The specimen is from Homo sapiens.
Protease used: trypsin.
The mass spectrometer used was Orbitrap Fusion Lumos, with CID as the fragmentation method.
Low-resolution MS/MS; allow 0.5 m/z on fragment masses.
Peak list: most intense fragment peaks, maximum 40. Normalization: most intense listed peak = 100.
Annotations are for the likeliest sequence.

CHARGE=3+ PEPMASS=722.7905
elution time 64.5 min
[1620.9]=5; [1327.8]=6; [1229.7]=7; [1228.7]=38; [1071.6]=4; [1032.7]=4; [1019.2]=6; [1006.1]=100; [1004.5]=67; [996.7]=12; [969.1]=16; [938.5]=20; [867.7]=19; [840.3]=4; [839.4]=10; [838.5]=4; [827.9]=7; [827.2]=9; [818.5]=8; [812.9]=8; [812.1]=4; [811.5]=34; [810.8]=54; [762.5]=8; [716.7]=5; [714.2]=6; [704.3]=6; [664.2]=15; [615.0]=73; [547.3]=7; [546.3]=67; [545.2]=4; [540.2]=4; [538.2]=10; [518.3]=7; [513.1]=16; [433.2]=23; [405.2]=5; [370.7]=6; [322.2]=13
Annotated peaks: {"y5": 513.1, "y7": 1032.7, "y9": 1228.7, "y9 2+": 615.0, "y10": 1327.8, "y10 2+": 664.2, "y11 2+": 714.2, "y12 2+": 762.5, "y13": 1620.9, "y13 2+": 810.8, "y14 2+": 867.7, "b1": 433.2, "b2": 546.3, "b3 2+": 322.2, "b4 2+": 370.7, "b5": 839.4, "b6": 938.5, "b10 2+": 827.2, "b14 2+": 996.7, "b10-H2O 2+": 818.5, "a1": 405.2, "precursor-H2O 3+": 716.7, "b2 M+1": 547.3, "b5 M+1": 840.3, "y9 M+1": 1229.7}
Peptide matches:
1. (tmtpro)-QLPPVVPVSK(tmtpro)PGALR (secure)
Chemical formula: C88[13C]14H174N22[15N]4O24; Calculated monoisotopic mass: 2165.3545 Da; Error: -2.2 ppm; Explained intensity: 61%; Cleavages seen: 9 of 14; Protein: Telethonin (TCAP, O15273); Position in protein: 139-153; Taxon: Homo sapiens; Order not shown by the fragments: P7-V8, S9-K10, P11-L14